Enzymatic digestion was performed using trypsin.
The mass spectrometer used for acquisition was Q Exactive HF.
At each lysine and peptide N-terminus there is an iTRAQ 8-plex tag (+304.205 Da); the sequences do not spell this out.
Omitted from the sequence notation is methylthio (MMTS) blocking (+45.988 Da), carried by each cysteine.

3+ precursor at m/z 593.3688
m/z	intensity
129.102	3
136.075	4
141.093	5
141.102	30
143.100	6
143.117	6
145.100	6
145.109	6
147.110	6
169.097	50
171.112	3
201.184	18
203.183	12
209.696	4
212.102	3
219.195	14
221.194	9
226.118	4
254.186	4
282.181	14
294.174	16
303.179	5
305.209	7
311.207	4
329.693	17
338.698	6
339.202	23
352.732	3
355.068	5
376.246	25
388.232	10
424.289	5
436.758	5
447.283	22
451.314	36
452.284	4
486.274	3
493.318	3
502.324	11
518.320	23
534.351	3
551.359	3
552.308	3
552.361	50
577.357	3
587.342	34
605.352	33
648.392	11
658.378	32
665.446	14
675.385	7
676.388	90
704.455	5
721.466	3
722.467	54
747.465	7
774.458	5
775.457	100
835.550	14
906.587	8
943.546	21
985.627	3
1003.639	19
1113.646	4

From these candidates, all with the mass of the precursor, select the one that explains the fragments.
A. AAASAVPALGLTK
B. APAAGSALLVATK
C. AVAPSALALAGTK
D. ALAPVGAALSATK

(A)

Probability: 99%
Interpreted peaks: 775.457 -> b6, 676.388 -> b5, 722.467 -> y4, 552.361 -> y2, 169.097 -> internal PA, 451.314 -> y1, 587.342 -> b4-18, 605.352 -> b4, 658.378 -> b5-18, 141.102 -> internal PA-28, 376.246 -> b1, 339.202 -> internal AVPA, 518.320 -> b3, 447.283 -> b2, 943.546 -> b8, 1003.639 -> y7, 665.446 -> y3, 835.550 -> y5, 282.181 -> internal PAL, 648.392 -> a5, 502.324 -> y7^2+, 906.587 -> y6, 747.465 -> a6, 305.209 -> whole tag, 143.117 -> internal AV-28, 704.455 -> y4-18, 1113.646 -> b10, 452.284 -> internal PALGL, 171.112 -> internal AV, 493.318 -> y7-18^2+, 352.732 -> y4-18^2+, 985.627 -> y7-18, 534.351 -> y2-18, 577.357 -> a4